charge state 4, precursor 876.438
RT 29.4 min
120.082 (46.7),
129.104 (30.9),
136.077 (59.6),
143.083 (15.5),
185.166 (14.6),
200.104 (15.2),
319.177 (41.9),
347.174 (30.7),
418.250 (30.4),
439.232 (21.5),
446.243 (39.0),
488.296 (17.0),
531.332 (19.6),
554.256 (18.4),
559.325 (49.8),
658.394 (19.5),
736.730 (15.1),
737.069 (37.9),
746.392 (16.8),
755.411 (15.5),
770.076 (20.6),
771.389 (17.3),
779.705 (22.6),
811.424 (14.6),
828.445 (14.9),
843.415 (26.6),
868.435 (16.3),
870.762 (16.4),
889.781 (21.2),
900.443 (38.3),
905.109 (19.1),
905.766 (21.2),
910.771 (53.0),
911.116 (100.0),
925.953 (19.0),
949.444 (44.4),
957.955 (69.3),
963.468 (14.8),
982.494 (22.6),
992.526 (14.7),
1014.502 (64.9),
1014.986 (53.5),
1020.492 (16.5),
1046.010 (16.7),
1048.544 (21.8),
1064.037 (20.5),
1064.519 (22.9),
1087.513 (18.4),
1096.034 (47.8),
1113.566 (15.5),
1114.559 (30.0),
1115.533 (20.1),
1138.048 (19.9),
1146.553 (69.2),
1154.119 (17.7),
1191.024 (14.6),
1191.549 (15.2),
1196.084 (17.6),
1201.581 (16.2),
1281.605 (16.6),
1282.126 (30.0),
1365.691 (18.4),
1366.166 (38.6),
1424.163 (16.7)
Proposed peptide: AAGFVLVDPAGNVTYLDNGSSQAM[Oxidation]AHGAGLEAARR (high, 99%)
Modifications: oxidation on M24
Formula: C149H236N46O50S
Calculated mass: 3501.7059 Da
Bonds covered: 17 of 34
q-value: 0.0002
Measured neutral mass: 3501.723 Da
Ion assignments:
immonium F 120.082
immonium Y 136.077
b2 143.083
b3 200.104
a4 319.177
b4 347.174
a5 418.250
int(PAGNV) 439.232
b5 446.243
a6 531.332
b6 559.325
b7 658.394
b8-H2O 755.411
y15²⁺ 771.389
y17²⁺ 843.415
y18-CH4SO²⁺ 868.435
y18²⁺ 900.443
y27³⁺ 910.771
y19-CH4SO²⁺ 925.953
y19-NH3²⁺ 949.444
y19²⁺ 957.955
y20-CH4SO²⁺ 982.494
y20²⁺ 1014.502
y21-NH3²⁺ 1087.513
y21²⁺ 1096.034
y22-CH4SO²⁺ 1114.559
y22-NH3²⁺ 1138.048
y22²⁺ 1146.553
y23²⁺ 1196.084
y25²⁺ 1281.605
y27²⁺ 1365.691
b28²⁺ 1366.166

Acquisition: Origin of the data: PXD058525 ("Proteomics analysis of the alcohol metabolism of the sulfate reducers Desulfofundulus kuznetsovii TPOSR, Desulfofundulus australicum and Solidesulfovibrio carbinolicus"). Experimental condition: material: cells; genotype: wild type; treatment: electron donor: ethanol; dose: 20 mM; medium: sulfate basal medium with cobalt and vitamin B12; time: mid-exponential phase. Cleavage enzyme: trypsin. Tandem mass spectra were obtained on Orbitrap Exploris 480 by means of HCD fragmentation.